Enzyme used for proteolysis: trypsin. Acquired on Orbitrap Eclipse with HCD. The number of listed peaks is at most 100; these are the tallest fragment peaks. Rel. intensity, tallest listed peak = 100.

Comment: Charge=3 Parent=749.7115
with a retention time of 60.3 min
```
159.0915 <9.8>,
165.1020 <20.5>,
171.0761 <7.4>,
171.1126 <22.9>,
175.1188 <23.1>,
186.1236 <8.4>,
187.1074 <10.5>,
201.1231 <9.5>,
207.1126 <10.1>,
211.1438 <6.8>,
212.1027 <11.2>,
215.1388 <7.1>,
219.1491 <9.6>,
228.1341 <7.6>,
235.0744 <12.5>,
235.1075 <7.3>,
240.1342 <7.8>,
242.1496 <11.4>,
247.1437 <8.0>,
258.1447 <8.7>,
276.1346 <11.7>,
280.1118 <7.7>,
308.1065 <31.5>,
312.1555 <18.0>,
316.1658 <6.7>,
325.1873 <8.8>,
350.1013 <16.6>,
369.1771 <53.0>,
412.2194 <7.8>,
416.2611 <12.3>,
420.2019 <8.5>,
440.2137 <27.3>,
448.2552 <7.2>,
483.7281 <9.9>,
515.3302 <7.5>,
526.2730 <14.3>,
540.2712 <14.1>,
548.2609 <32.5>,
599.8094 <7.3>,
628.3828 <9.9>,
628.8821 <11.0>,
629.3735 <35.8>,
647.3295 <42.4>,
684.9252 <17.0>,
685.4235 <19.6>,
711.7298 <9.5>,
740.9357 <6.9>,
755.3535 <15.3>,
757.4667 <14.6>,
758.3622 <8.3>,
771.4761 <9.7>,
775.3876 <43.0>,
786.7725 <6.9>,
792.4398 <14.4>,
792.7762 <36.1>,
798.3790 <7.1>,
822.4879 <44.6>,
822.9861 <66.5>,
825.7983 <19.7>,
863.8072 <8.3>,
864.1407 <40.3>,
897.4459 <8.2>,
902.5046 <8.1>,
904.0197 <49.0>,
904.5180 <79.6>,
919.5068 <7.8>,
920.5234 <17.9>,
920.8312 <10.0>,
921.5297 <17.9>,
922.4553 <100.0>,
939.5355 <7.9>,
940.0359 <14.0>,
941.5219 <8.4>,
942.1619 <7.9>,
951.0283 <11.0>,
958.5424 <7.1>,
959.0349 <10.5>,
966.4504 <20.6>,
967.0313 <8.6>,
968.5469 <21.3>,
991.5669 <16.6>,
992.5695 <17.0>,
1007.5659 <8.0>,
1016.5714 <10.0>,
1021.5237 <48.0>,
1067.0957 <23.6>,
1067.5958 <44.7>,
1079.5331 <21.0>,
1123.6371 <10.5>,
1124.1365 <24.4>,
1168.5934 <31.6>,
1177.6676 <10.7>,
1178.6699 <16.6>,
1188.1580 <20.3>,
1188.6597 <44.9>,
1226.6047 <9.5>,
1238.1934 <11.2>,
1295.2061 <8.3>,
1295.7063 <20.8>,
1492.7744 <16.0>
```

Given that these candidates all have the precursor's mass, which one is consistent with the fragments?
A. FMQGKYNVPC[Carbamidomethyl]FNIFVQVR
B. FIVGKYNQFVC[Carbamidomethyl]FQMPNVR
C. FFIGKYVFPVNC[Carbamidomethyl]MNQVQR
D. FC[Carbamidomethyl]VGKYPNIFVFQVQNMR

Select D (FC[Carbamidomethyl]VGKYPNIFVFQVQNMR). A count of matched b and y ions gives 3 for A, 1 for B, 2 for C and 16 for D.

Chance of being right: 99%
Peak assignments:
y1: 175.1188
y3: 420.2019
y4: 548.2609
y5: 647.3295
y6: 775.3876
y7: 922.4553
y8: 1021.5237
y9: 1168.5934
y12: 1492.7744
b2: 308.1065
b6: 755.3535
b8: 966.4504
b8 2+: 483.7281
b9: 1079.5331
b9 2+: 540.2712
b10: 1226.6047
y6-NH3: 758.3622
b6-H2O 2+: 369.1771
a2: 280.1118
internal-PNI: 325.1873
internal-VGKY: 448.2552
Further peaks fit a co-eluting peptide: VASM[Oxidation]DVELTVEERNLLSVAYKNVIGAR (4+, m/z 748.90): b2 171.1126, b3 258.1447, y4 416.2611, y5 515.3302, y6 629.3735, y7 757.4667, y9 991.5669, y11 1177.6676